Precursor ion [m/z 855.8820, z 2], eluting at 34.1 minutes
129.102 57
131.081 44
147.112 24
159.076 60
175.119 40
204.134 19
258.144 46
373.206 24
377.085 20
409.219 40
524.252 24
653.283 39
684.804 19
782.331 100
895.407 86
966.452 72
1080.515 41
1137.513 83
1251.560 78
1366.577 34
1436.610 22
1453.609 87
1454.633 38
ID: SAVSDNGNALEEDSFR
ID confidence: confident
PTMs: none
Molecular formula: C69H107N21O30
Error: +0.1 ppm
Matched intensity: 76%
Fragment ions:
a2 131.081
b2 159.076
y1 175.119
b3 258.144
y3 409.219
y4 524.252
y5 653.283
y6 782.331
y7 895.407
y8 966.452
y10 1137.513
y11 1251.560
y12 1366.577
y13 1453.609

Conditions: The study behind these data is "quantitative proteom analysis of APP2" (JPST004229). Species: Arabidopsis thaliana. Enzymatic digestion was performed using trypsin. Instrument: Orbitrap Exploris 480 (fragmentation by HCD).